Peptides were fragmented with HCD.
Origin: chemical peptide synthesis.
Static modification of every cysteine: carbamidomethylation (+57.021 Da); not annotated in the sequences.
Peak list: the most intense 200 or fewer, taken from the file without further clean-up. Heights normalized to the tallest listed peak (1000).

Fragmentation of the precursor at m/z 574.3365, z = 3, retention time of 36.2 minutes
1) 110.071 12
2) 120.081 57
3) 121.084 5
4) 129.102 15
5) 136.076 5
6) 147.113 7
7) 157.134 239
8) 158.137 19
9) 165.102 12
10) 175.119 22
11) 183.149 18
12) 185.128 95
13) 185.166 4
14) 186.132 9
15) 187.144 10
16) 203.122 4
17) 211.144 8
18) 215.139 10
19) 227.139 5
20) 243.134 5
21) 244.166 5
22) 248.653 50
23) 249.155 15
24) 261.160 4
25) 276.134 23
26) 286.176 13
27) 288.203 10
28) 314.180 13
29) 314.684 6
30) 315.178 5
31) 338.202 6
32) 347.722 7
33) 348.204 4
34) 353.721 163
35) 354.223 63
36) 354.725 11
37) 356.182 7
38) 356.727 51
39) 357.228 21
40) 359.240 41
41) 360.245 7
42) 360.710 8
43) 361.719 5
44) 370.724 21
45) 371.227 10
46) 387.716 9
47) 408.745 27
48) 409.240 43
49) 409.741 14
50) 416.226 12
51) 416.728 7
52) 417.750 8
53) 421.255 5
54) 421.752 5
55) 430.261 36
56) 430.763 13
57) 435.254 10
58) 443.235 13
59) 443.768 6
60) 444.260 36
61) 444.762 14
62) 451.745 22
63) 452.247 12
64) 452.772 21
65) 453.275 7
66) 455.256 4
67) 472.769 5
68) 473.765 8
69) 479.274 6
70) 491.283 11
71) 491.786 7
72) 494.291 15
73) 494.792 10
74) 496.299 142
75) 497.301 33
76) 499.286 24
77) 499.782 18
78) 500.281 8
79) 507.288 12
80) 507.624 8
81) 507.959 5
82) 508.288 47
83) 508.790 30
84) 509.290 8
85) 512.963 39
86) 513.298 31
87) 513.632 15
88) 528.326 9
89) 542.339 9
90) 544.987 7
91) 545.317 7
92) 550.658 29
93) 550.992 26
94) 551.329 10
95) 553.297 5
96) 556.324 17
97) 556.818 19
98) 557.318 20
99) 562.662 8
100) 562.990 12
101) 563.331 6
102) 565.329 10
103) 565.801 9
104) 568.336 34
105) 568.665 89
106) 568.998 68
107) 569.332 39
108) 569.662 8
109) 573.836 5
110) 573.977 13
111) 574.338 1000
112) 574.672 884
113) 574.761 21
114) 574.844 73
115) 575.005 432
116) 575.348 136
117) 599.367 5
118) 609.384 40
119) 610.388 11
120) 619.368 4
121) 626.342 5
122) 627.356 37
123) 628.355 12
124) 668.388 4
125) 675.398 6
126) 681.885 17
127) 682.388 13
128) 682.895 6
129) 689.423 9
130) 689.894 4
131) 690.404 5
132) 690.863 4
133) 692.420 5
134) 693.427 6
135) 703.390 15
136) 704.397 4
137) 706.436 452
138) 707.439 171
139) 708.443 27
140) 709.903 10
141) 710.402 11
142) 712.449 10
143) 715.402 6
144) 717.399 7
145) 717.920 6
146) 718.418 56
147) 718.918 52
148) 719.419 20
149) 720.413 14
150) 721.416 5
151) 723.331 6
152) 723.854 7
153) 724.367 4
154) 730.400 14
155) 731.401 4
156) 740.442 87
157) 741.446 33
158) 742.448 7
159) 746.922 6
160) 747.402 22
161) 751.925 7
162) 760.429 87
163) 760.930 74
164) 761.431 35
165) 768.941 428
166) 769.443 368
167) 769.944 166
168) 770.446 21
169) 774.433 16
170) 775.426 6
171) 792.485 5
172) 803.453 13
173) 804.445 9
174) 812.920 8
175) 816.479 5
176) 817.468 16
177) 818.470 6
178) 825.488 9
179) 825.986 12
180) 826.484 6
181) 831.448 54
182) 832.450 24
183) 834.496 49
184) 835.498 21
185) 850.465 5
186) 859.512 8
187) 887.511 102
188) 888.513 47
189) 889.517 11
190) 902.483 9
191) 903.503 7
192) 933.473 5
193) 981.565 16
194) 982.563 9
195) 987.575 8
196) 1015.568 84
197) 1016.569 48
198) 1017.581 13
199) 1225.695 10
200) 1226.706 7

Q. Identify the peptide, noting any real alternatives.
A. AITGRQIFQPLHALR 99%

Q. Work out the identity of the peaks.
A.
y1: 175.119
y2: 288.203
y3: 359.240
y4: 496.299
y4^2: 248.653
y5: 609.384
y6: 706.436
y6^2: 353.721
y7: 834.496
y7^2: 417.750
y8: 981.565
y8^2: 491.283
y12^2: 718.418
y13^2: 768.941
y13^3: 512.963
y14^2: 825.488
y14^3: 550.658
b2: 185.128
b3: 286.176
b6: 627.356
b6^2: 314.180
b7: 740.442
b7^2: 370.724
b8: 887.511
b8^2: 444.260
b9: 1015.568
b9^2: 508.288
b10^2: 556.818
b11: 1225.695
b12^2: 681.885
b13^2: 717.399
y4-17: 479.274
y7-17: 817.468
y7-17^2: 409.240
y12-17^2: 709.903
y13-17^2: 760.429
y14-18^2: 816.479
b7-18^2: 361.719
b8-18^2: 435.254
b9-18^2: 499.286
a2: 157.134
a7: 712.449
a8: 859.512
a9: 987.575
p-18^3: 568.336
p-17^3: 568.665
p^3: 574.338
internal-PL-28: 183.149
internal-IT-28: 187.144
internal-PL: 211.144
internal-IT: 215.139
internal-IF: 261.160
internal-FQ: 276.134
internal-TGR: 315.178
internal-PLH: 348.204
internal-TGRQ: 443.235
internal-RQIF: 545.317
imm H: 110.071
imm F: 120.081
imm F isotope: 121.084
a2 isotope: 158.137
b2 isotope: 186.132
y4^2 isotope: 249.155
b6^2 isotope: 314.684
y6^2 isotope: 354.223
y6^2 2nd isotope: 354.725
y3 isotope: 360.245
b7^2 isotope: 371.227
y7-17^2 isotope: 409.741
b8^2 isotope: 444.762
y8^2 isotope: 491.786
y4 isotope: 497.301
b9^2 isotope: 508.790
b9^2 2nd isotope: 509.290
y13^3 isotope: 513.298
y13^3 2nd isotope: 513.632
y14^3 isotope: 550.992
y14^3 2nd isotope: 551.329
b10^2 isotope: 557.318
p-17^3 isotope: 568.998
p-17^3 2nd isotope: 569.332
p-17^3 3rd isotope: 569.662
p^3 isotope: 574.672
p^3 2nd isotope: 575.005
y5 isotope: 610.388
b6 isotope: 628.355
b12^2 isotope: 682.388
b12^2 2nd isotope: 682.895
y6 isotope: 707.439
y6 2nd isotope: 708.443
y12-17^2 isotope: 710.402
y12^2 isotope: 718.918
y12^2 2nd isotope: 719.419
b7 isotope: 741.446
b7 2nd isotope: 742.448
y13-17^2 isotope: 760.930
y13-17^2 2nd isotope: 761.431
y13^2 isotope: 769.443
y13^2 2nd isotope: 769.944
y13^2 3rd isotope: 770.446
y7-17 isotope: 818.470
y14^2 isotope: 825.986
y14^2 2nd isotope: 826.484
y7 isotope: 835.498
b8 isotope: 888.513
b8 2nd isotope: 889.517
y8 isotope: 982.563
b9 isotope: 1016.569
b9 2nd isotope: 1017.581
b11 isotope: 1226.706